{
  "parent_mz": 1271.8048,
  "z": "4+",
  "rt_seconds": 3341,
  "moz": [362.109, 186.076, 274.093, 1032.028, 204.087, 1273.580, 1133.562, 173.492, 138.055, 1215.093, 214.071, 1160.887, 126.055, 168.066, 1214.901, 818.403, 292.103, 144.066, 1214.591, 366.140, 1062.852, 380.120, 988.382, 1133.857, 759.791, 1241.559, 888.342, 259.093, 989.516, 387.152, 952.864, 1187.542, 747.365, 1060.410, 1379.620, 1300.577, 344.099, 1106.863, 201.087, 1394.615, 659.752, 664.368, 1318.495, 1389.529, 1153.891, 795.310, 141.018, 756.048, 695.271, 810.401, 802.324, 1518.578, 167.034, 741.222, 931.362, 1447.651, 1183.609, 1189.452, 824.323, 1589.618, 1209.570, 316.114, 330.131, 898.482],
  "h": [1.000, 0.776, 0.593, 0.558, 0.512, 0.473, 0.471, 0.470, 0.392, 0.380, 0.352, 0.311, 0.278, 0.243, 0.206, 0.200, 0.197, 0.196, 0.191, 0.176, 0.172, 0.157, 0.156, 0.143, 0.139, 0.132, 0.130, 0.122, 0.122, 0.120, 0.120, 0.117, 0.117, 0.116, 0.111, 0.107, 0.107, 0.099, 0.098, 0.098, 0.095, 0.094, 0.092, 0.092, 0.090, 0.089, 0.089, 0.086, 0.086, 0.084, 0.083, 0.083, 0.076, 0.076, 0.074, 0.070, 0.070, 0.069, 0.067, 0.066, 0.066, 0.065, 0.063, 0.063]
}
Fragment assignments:
ion	m/z
HexNAc-H2O oxonium	186.08
NeuAc-H2O oxonium	274.09
y19(2+)	1032.03
HexNAc oxonium	204.09
HexNAc fragment oxonium	138.06
HexNAc-2H2O oxonium	168.07
NeuAc oxonium	292.10
HexNAc fragment oxonium	144.07
HexHexNAc oxonium	366.14
b17(2+)	988.38
b12(2+)	759.79
y34(3+)	1241.56
b15(2+)	888.34
internal-EE	259.09
internal-EAGE	387.15
b16(2+)	952.86
b8	1060.41
Y0(3+)	1379.62
internal-EA	201.09
b10(2+)	659.75
y6	664.37
b10	1318.50
b11	1389.53
b13(2+)	795.31
b11(2+)	695.27
b6	802.32
b12	1518.58
b7	931.36
b9	1189.45
b13	1589.62
internal-GEE	316.11
internal-EEA	330.13
y8	898.48
ID: REEEEEEEEEAEAGEEAVPEEEGPTVVLNPHPSLGYK with O-linked sugar of composition HexNAc1Hex1NeuAc2 (+947.323 Da) (unlocalised)
How sure: 90%

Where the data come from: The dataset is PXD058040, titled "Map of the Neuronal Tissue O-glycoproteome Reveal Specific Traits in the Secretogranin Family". The specimen is from Homo sapiens. Conditions of this sample: strain: SH-SY5Y; material: conditioned culture medium (secretome); genotype: wild type; medium: serum-free RPMI. Protease for the digest: trypsin. Mass spectrometer: Orbitrap Fusion. Fragmentation method: HCD.